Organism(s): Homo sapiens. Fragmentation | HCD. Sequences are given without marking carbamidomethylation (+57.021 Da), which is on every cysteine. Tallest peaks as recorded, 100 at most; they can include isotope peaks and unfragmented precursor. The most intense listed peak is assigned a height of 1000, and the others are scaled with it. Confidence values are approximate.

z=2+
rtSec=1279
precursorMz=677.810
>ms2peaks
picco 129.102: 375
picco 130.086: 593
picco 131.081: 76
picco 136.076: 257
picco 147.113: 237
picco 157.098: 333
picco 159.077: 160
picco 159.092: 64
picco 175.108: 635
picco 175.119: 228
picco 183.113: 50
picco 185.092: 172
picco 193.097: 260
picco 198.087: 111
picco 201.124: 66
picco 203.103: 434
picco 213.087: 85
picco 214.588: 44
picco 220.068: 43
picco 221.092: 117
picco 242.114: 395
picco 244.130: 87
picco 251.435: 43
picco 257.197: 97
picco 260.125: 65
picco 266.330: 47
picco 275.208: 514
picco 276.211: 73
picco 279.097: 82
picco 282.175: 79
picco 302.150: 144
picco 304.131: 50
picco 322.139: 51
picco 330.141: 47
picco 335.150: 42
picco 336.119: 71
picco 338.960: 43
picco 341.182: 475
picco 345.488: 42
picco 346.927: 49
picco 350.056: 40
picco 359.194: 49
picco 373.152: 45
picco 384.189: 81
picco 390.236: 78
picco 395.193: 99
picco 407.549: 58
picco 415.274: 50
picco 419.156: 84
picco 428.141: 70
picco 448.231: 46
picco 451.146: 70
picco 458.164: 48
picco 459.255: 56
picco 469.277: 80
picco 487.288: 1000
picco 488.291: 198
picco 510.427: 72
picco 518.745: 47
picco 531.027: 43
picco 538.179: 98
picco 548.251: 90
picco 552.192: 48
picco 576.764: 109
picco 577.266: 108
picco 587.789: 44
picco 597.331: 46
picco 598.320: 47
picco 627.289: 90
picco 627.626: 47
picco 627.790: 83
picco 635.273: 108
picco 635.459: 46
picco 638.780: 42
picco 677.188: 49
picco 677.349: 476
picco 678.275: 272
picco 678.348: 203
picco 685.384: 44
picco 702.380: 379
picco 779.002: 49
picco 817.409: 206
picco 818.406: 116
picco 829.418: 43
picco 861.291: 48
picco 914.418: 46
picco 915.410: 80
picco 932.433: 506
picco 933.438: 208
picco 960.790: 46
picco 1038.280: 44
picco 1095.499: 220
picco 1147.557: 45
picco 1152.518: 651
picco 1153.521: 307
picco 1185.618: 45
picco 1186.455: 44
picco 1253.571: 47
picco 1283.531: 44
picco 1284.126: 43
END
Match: TTGYDDSQPDKK
Conf.: very strong
PTMs: none
Precursor neutral mass: 1353.605 Da
Stretches of unproven order: S7-Q8
Peak labels:
m/z 129.102: y1-H2O
m/z 130.086: y1-NH3
m/z 131.081: TG-CO internal
m/z 136.076: imm. Y
m/z 147.113: y1
m/z 159.077: TG internal
m/z 175.108: a2
m/z 185.092: b2-H2O
m/z 193.097: GY-CO internal
m/z 203.103: b2
m/z 213.087: PD internal
m/z 221.092: GY internal
m/z 242.114: b3-H2O
m/z 244.130: DK internal
m/z 257.197: y2-H2O
m/z 260.125: b3
m/z 275.208: y2
m/z 276.211: y2 M+1
m/z 279.097: YD internal
m/z 304.131: TGY-H2O internal
m/z 322.139: TGY internal
m/z 336.119: GYD internal
m/z 341.182: PDK internal
m/z 390.236: y3
m/z 451.146: GYDD internal
m/z 469.277: y4-H2O
m/z 487.288: y4
m/z 488.291: y4 M+1
m/z 548.251: y9^2
m/z 576.764: y10^2
m/z 577.266: y10^2 M+1
m/z 597.331: y5-H2O
m/z 598.320: y5-NH3
m/z 627.289: y11^2
m/z 627.790: y11^2 M+1
m/z 702.380: y6
m/z 817.409: y7
m/z 818.406: y7 M+1
m/z 914.418: y8-H2O
m/z 915.410: y8-NH3
m/z 932.433: y8
m/z 933.438: y8 M+1
m/z 1095.499: y9
m/z 1152.518: y10
m/z 1153.521: y10 M+1
m/z 1253.571: y11